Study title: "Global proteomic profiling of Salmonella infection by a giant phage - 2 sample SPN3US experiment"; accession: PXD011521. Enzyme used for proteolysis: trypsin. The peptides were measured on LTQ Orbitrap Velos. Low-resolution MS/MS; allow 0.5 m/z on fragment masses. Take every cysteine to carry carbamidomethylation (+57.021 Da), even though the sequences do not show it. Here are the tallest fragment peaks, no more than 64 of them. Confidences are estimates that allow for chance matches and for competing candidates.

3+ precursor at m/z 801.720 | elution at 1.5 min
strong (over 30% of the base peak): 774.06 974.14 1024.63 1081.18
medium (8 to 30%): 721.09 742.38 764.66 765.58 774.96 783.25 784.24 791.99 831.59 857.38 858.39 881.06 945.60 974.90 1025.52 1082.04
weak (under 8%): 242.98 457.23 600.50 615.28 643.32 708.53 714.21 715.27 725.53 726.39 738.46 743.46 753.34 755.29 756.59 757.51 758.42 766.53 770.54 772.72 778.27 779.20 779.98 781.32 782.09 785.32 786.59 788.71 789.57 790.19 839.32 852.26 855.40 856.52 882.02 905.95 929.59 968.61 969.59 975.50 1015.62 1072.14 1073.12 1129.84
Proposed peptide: LEITGEVDPHTGWIM[+15.9949]DFADLK
Confidence: high
PTMs: oxidation on M15 | Chemical formula: C108H163N25O35S | Neutral mass: 2402.138 Da
Explained peaks: y6 708.53 | y7 855.40 | y8 968.61 | y13²⁺ 774.06 | y14²⁺ 831.59 | y15²⁺ 881.06 | y16²⁺ 945.60 | y17²⁺ 974.14 | y18²⁺ 1024.63 | y19²⁺ 1081.18 | y19³⁺ 721.09 | b4 457.23 | b6 643.32 | b7 742.38 | b8 857.38 | b16²⁺ 905.95 | b7 13C 743.46 | b8 13C 858.39